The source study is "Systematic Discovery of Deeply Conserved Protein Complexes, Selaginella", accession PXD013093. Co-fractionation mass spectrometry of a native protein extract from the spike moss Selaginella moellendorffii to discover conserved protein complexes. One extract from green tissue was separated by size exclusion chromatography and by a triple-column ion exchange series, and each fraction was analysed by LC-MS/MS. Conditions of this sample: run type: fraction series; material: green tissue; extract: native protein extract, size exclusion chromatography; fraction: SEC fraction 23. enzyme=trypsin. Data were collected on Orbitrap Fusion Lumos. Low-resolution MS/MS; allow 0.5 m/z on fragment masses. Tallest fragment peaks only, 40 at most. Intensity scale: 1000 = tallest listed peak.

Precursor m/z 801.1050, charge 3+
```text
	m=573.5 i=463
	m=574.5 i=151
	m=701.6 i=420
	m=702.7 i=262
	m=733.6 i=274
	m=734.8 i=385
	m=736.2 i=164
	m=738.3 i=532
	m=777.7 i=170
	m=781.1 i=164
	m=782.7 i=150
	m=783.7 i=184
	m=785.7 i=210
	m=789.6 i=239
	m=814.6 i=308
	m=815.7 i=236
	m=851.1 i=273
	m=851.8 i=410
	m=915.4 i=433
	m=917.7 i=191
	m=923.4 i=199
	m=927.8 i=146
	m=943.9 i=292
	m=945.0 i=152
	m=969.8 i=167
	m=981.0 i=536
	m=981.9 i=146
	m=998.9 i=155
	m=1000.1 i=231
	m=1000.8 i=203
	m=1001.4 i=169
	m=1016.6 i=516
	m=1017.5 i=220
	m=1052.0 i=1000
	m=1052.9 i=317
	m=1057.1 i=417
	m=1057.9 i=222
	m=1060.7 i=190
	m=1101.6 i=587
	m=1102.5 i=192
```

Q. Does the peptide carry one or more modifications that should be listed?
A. Yes (oxidation on M8).

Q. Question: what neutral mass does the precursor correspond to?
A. M = (m/z − 1.00728) × 3 = 2400.293 Da.

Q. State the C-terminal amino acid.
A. R, arginine.

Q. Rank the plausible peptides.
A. SLVAADAM(ox)ERPFVALLQGLLDR (0.99)

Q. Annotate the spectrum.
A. y5 = 573.5; y5+i = 574.5; y6 = 701.6; y20(3+) = 734.8; b14(2+) = 738.3; b15-H2O(2+) = 785.7; y7 = 814.6; b16(2+) = 851.1; b17(2+) = 915.4; y16(2+) = 923.4; y8 = 927.8; b18(2+) = 943.9; y17(2+) = 981.0; y9 = 998.9; b19(2+) = 1000.1; y19(2+) = 1052.0; b20(2+) = 1057.1; b10 = 1060.7

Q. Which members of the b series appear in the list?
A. b10, b14, b16, b17, b18, b19 and b20.

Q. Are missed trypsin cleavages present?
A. The peptide contains none.

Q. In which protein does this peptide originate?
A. Glycosyltransferase (SELMODRAFT_187154, D8TBQ9), residues 111 to 132; it is shared, with other genes numbering 1.

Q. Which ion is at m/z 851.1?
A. The peak at m/z 851.1 is b16(2+): the first 16 residues (SLVAADAMERPFVALL), charge 2+.